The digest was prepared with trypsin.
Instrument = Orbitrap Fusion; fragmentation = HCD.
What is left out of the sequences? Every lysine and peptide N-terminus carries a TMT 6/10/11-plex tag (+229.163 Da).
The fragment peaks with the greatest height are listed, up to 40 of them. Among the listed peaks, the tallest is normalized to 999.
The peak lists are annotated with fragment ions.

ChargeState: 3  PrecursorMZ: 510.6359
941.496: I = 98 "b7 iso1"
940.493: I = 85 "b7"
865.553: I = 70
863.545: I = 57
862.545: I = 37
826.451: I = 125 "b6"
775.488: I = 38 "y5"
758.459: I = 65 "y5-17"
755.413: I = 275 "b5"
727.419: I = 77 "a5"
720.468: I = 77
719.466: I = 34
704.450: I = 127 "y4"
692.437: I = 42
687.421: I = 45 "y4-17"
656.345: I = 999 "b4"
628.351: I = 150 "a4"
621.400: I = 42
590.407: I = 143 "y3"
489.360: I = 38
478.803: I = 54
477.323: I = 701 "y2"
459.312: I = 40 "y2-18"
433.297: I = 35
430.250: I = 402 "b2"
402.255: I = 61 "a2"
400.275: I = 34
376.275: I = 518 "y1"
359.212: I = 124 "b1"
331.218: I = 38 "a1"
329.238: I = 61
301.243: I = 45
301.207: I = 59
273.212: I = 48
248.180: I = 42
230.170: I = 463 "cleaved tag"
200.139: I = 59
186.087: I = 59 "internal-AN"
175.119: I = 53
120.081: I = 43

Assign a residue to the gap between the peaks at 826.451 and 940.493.
For a gap of 114.042, the match is asparagine (N), with residue mass 114.043.

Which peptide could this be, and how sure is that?
EAPEVANLTK (0.99)

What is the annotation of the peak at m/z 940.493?
The ion b7 gives the peak at m/z 940.493; it corresponds to the first 7 residues (EAPEVAN), charge 1+.

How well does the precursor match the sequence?
The calculated m/z comes out at 510.6362, for an error of -0.5 ppm.

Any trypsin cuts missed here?
Count: 0.

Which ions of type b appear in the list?
b1, b2, b4, b5, b6 and b7.